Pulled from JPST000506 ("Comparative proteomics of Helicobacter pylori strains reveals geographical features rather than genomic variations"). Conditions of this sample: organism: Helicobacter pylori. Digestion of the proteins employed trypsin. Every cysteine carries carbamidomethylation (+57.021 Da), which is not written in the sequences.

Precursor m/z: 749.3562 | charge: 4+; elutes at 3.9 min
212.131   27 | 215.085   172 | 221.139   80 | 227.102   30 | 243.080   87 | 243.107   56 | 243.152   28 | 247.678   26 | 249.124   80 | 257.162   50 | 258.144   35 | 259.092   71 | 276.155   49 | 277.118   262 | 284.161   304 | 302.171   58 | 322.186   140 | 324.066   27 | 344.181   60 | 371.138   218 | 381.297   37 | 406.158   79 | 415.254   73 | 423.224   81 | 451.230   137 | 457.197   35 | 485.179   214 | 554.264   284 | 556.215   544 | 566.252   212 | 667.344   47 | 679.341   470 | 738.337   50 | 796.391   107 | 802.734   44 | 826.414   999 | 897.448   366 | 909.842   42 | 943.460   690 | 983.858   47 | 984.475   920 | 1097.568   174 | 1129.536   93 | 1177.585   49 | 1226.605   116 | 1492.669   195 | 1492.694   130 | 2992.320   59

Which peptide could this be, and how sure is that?
STIIVGHPEENEGEFEELSAFLDEFR
Probability correct: 0.99

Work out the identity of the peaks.
mz,ion
826.414,y6
984.475,y8
679.341,y5
897.448,y7
284.161,b3-H2O
277.118,EF internal
566.252,y4
1097.568,y9
322.186,y2
451.230,y3
1492.694,b14
1226.605,y10
249.124,EF-CO internal
406.158,EFE internal
415.254,b4
259.092,EE internal
302.171,b3
738.337,b14-NH3²⁺
1177.585,b11
227.102,PE internal